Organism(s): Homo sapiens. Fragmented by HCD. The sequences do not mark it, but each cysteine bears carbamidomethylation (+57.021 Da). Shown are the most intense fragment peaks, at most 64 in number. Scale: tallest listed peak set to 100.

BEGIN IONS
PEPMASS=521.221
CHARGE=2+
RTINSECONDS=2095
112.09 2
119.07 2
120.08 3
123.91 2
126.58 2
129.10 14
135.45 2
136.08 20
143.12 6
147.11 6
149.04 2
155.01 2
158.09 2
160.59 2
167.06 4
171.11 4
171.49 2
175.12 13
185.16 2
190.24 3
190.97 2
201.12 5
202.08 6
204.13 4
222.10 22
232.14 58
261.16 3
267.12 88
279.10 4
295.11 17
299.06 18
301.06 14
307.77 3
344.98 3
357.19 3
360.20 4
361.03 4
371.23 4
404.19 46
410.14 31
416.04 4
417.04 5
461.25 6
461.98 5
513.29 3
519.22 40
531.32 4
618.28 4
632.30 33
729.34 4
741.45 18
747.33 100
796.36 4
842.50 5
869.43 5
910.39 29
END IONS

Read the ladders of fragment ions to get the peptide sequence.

The uncharged mass of the precursor at m/z 521.221 (2+) is 1040.427 Da.

y series, read from the C-terminus, beginning at water plus a proton (19.018):
y1 175.12: +156.10 = R
y2 232.14: +57.02 = G
y4 404.19: +172.05 = tentatively D + G, order unknown
y5 519.22: +115.03 = D
y6 632.30: +113.08 = L/I
y7 747.33: +115.03 = D
y8 910.39: +163.06 = Y
Step from the final y ion to the whole peptide (MH+): 131.04 = M

b ladder, read from the N-terminal end, beginning with a proton (1.007):
b2 295.11: +294.10 = tentatively F + M(+15.99), or M + Y, order unknown
b3 410.14: +115.03 = D

Result: MYDLD<172.05>GR, incomplete where a mass is shown. L stands for leucine or isoleucine, which have the same mass.

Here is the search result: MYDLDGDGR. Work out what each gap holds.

Gap 172.05 -> GD (172.048)
Its calculated mass is 1040.423 Da, and the precursor gives 1040.427.

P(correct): 0.99
Identified fragments: 112.09 -> Imm-R-NH3, 136.08 -> Imm-Y, 158.09 -> y1-NH3+, 175.12 -> y1+, 232.14 -> y2+, 267.12 -> a2+, 279.10 -> int. YD, 295.11 -> b2+, 404.19 -> y4+, 410.14 -> b3+, 519.22 -> y5+, 632.30 -> y6+, 747.33 -> y7+, 910.39 -> y8+